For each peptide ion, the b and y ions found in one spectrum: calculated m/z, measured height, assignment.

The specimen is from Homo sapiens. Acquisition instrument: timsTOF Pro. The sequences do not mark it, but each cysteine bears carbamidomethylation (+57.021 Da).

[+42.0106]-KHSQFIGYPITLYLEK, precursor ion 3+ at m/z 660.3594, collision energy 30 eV
308.172 / 16% = b2
389.239 / 41% = y3
392.211 / 38% = b6^2+
395.204 / 38% = b3
420.722 / 71% = b7^2+
488.789 / 37% = y8^2+
502.253 / 55% = b8^2+
523.262 / 52% = b4
550.780 / 55% = b9^2+
552.303 / 59% = y4
570.321 / 67% = y9^2+
655.374 / 30% = y11^2+
665.387 / 45% = y5
670.331 / 71% = b5
766.435 / 72% = y6
783.415 / 24% = b6
840.436 / 59% = b7
879.519 / 34% = y7
976.571 / 66% = y8
1003.500 / 20% = b8
1139.635 / 100% = y9
1196.656 / 9% = y10

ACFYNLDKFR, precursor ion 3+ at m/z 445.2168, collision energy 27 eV
322.187 / 53% = y2
450.282 / 76% = y3
478.253 / 53% = y7^2+
551.788 / 100% = y8^2+
565.309 / 23% = y4
678.393 / 53% = y5
792.436 / 33% = y6
955.500 / 18% = y7

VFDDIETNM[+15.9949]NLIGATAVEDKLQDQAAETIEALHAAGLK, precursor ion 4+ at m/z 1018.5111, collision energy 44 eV
247.144 / 71% = b2
455.261 / 47% = y9^2+
459.293 / 35% = y5
477.198 / 59% = b4
562.327 / 36% = y11^2+
590.282 / 42% = b5
596.352 / 42% = y6
626.848 / 52% = y12^2+
662.367 / 8% = y13^2+
709.436 / 46% = y7
719.325 / 21% = b6
780.473 / 24% = y8
819.428 / 41% = y16^2+
820.372 / 8% = b7
909.515 / 32% = y9
934.415 / 37% = b8
940.000 / 46% = y18^2+
1022.599 / 39% = y10
1061.561 / 100% = y20^2+
1081.451 / 50% = b9
1123.647 / 28% = y11
1126.082 / 57% = y21^2+
1195.494 / 8% = b10
1211.135 / 16% = y23^2+
1252.690 / 38% = y12
1261.658 / 39% = y24^2+
1297.177 / 42% = y25^2+
1308.578 / 29% = b11
1325.688 / 26% = y26^2+
1382.230 / 35% = y27^2+
1421.662 / 19% = b12

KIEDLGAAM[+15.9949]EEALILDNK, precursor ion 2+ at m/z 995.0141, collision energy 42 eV
261.156 / 21% = y2
371.229 / 31% = b3
376.183 / 46% = y3
486.256 / 82% = b4
489.267 / 89% = y4
599.340 / 71% = b5
602.351 / 100% = y5
656.361 / 53% = b6
715.435 / 45% = y6
727.398 / 22% = b7
798.436 / 12% = b8
915.515 / 41% = y8
945.471 / 14% = b9
1044.557 / 39% = y9
1074.514 / 30% = b10
1262.630 / 40% = y11
1387.677 / 71% = b13
1390.688 / 24% = y13
1500.761 / 32% = b14
1503.772 / 11% = y14

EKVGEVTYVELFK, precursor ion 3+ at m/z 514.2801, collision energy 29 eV
258.145 / 46% = b2
294.181 / 76% = y2
357.213 / 29% = b3
399.723 / 94% = y6^2+
407.265 / 84% = y3
414.235 / 29% = b4
503.266 / 45% = b9^2+
536.308 / 90% = y4
543.277 / 65% = b5
624.330 / 23% = b11^2+
635.376 / 87% = y5
642.346 / 29% = b6
642.348 / 100% = y11^2+
743.393 / 32% = b7
798.440 / 72% = y6
899.487 / 62% = y7
906.457 / 26% = b8
1184.620 / 27% = y10

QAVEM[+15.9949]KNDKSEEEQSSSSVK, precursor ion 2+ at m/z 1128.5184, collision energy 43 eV
420.245 / 19% = y4
428.214 / 100% = b4
722.368 / 44% = y7
817.387 / 52% = b7
851.411 / 40% = y8
1147.541 / 23% = b10
1196.528 / 40% = y11

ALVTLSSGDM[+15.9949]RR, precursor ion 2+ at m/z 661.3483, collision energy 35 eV
331.220 / 36% = y2
385.245 / 100% = b4
478.255 / 37% = y3
824.368 / 45% = y7
844.441 / 62% = b9
1038.500 / 69% = y9

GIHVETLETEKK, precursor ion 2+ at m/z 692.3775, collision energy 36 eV
275.208 / 72% = y2
308.172 / 82% = b3
404.250 / 49% = y3
407.240 / 62% = b4
505.298 / 56% = y4
536.283 / 60% = b5
634.341 / 43% = y5
637.330 / 67% = b6
750.414 / 71% = b7
848.472 / 25% = y7
879.457 / 41% = b8
977.515 / 62% = y8
980.505 / 78% = b9
1076.583 / 100% = y9
1109.547 / 36% = b10
1213.642 / 86% = y10

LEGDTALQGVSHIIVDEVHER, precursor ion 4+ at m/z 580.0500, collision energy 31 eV
415.182 / 47% = b4
441.220 / 68% = y3
498.759 / 80% = y8^2+
540.289 / 74% = y4
555.301 / 32% = y9^2+
623.831 / 100% = y10^2+
669.331 / 13% = y5
717.883 / 58% = b14^2+
745.392 / 85% = y13^2+
809.421 / 89% = y14^2+
828.410 / 55% = b8
865.963 / 48% = y15^2+
883.427 / 74% = y7
901.481 / 74% = y16^2+
952.005 / 78% = y17^2+
996.511 / 13% = y8
1109.595 / 29% = y9
1333.686 / 12% = y11

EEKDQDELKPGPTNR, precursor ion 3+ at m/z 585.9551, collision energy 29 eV
321.172 / 81% = y6^2+
385.219 / 18% = y7^2+
390.210 / 13% = y3
487.262 / 27% = y4
544.284 / 24% = y5
627.826 / 32% = y11^2+
641.337 / 100% = y6
685.339 / 7% = y12^2+
745.300 / 16% = b6
749.386 / 62% = y13^2+
769.432 / 29% = y7
987.427 / 27% = b8

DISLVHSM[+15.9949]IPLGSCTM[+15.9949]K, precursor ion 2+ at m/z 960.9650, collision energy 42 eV
294.148 / 48% = y2
316.150 / 12% = b3
395.196 / 77% = y3
429.234 / 100% = b4
528.303 / 77% = b5
555.227 / 67% = y4
642.259 / 27% = y5
665.362 / 70% = b6
699.280 / 64% = y6
752.394 / 64% = b7
812.364 / 22% = y7
899.429 / 25% = b8
909.417 / 71% = y8
1012.513 / 37% = b9
1022.501 / 55% = y9
1109.566 / 52% = b10
1169.536 / 40% = y10
1256.568 / 29% = y11

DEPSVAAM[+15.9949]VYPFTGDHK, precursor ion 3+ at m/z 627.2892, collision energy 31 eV
245.077 / 5% = b2
284.172 / 22% = y2
399.199 / 21% = y3
401.198 / 25% = y7^2+
429.162 / 15% = b4
456.220 / 11% = y4
482.730 / 25% = y8^2+
528.230 / 4% = b5
557.268 / 27% = y5
641.300 / 22% = y11^2+
670.304 / 10% = b7
676.819 / 27% = y12^2+
704.336 / 21% = y6
726.353 / 16% = y13^2+
769.869 / 17% = y14^2+
801.389 / 100% = y7
817.340 / 10% = b8
818.395 / 11% = y15^2+
916.408 / 23% = b9
964.452 / 23% = y8
1063.521 / 20% = y9
1210.556 / 5% = y10
1352.630 / 8% = y12

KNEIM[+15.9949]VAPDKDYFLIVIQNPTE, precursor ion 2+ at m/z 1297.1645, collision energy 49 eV
460.204 / 77% = y4
485.272 / 52% = b4
588.262 / 38% = y5
701.346 / 37% = y6
731.376 / 53% = b6
800.415 / 82% = y7
802.413 / 100% = b7
913.499 / 42% = y8